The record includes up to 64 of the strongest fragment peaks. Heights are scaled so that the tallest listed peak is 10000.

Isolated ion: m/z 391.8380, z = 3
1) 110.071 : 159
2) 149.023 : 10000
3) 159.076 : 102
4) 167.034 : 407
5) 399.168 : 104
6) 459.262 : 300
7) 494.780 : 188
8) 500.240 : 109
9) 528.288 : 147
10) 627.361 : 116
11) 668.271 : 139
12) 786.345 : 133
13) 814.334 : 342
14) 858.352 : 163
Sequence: DTVDNEHMGR [possible, 60%]
Measured neutral mass: 1172.492 Da
Fragment ions:
y4 500.240
y7 858.352
imm(H) 110.071

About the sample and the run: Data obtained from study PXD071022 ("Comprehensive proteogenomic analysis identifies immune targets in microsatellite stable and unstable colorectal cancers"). Sample organism: Homo sapiens. Sample conditions: material: primary tumor tissue (colon); clinical group: colorectal adenocarcinoma; extract: HLA class I peptides (W6/32 immunoprecipitation). The peptides were analyzed without enzymatic digestion. Instrument | Orbitrap Ascend.